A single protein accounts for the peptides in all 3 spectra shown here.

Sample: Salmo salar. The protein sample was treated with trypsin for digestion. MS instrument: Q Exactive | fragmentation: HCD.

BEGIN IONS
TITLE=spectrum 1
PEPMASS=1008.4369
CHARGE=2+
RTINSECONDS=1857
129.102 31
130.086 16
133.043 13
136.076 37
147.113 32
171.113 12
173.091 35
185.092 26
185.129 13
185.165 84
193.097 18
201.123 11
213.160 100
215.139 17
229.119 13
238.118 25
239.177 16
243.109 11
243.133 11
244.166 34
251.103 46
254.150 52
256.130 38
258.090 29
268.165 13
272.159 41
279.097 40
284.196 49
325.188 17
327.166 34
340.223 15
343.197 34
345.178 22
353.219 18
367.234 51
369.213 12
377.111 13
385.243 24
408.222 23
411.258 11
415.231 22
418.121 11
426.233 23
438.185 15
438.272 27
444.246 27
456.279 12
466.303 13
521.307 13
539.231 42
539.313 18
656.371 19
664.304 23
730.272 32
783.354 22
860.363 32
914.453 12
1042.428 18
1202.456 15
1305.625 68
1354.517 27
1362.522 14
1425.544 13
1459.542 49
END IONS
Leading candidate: IVATTAPC[Carbamidomethyl]C[Carbamidomethyl]SGDMITC[Carbamidomethyl]MK (very likely); else IVATATPC[Carbamidomethyl]C[Carbamidomethyl]SGDMITC[Carbamidomethyl]MK (long shot)
These differ by one swap of neighbours.
Ion assignments (first sequence): 129.10 y1-H2O | 130.09 y1-NH3 | 133.04 imm C(cam) | 147.11 y1 | 185.17 a2 | 213.16 b2 | 254.15 int VAT-H2O | 272.16 int VAT | 284.20 b3 | 345.18 int ATTA | 367.23 b4-H2O | 385.24 b4 | 418.12 int PC[Carbamidomethyl]C[Carbamidomethyl] | 438.19 y3 | 539.23 y4 | 539.31 b6-H2O | 730.27 y12 2+ | 783.35 y6 | 1042.43 y9 | 1202.46 y10 | 1459.54 y12

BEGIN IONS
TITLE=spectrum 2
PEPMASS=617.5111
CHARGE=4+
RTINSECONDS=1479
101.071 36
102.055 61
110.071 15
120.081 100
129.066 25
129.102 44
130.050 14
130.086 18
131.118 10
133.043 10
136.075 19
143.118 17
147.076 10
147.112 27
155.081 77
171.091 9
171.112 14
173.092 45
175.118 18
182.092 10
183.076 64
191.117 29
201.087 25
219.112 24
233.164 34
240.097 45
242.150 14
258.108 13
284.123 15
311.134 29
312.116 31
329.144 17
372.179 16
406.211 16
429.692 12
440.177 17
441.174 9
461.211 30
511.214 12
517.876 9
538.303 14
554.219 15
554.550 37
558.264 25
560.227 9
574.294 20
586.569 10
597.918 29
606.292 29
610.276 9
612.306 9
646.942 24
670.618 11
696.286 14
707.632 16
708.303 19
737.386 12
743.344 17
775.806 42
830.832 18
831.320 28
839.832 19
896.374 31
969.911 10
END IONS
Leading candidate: EAEQAFLQC[Carbamidomethyl]C[Carbamidomethyl]DKEDHAEC[Carbamidomethyl]VK (near certain)
Ion assignments: 101.07 imm Q | 102.06 a1 | 110.07 imm H | 120.08 imm F | 129.10 y1-H2O | 130.09 y1-NH3 | 133.04 imm C(cam) | 147.11 y1 | 173.09 a2 | 183.08 b2-H2O | 191.12 int AF-CO | 201.09 b2 | 219.11 int AF | 240.10 int EQ-H2O | 242.15 int LQ | 258.11 int EQ | 311.13 int AEQ-H2O | 312.12 b3-H2O | 329.14 int AEQ | 372.18 y6 2+ | 406.21 y3 | 429.69 y7 2+ | 440.18 b4-H2O | 511.21 b5-H2O | 558.26 y9 2+ | 560.23 y13 3+ | 597.92 y14 3+ | 606.29 y5 | 646.94 y15 3+ | 670.62 y16 3+ | 743.34 y6 | 775.81 y12 2+ | 830.83 y13-H2O 2+ | 831.32 y13-NH3 2+ | 839.83 y13 2+ | 896.37 y14 2+ | 969.91 y15 2+

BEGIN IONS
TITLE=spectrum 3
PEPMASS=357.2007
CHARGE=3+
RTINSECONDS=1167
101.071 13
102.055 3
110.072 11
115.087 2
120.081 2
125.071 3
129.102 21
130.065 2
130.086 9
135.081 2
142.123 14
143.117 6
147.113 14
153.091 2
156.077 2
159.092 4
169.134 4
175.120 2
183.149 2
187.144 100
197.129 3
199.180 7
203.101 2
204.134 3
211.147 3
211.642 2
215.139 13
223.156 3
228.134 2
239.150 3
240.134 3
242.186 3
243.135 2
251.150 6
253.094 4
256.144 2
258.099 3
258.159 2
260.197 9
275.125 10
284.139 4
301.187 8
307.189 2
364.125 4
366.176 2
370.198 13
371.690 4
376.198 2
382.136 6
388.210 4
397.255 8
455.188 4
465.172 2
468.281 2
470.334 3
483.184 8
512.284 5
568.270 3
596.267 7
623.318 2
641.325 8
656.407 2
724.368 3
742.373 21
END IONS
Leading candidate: TIITEDHLK (near certain)
Ion assignments: 102.06 imm E | 110.07 imm H | 129.10 y1-H2O | 130.09 y1-NH3 | 147.11 y1 | 187.14 a2 | 197.13 b2-H2O | 215.14 b2 | 223.16 int HL-CO | 242.19 y2-H2O | 251.15 int HL | 253.09 int DH | 260.20 y2 | 364.13 int EDH-H2O | 366.18 int DHL | 371.69 y6 2+ | 382.14 int EDH | 397.26 y3 | 483.18 int TEDH | 512.28 y4 | 623.32 y5-H2O | 641.33 y5 | 724.37 y6-H2O | 742.37 y6

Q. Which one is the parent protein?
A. Albumin 2-like (LOC106570911, A0A1S3M7K5).

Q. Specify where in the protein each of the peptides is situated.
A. IVATTAPCCSGDMITCMK (256-273), EAEQAFLQCCDKEDHAECVK (372-391), TIITEDHLK (560-568).

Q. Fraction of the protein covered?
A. Covered: 47 of 608 residues = 8%.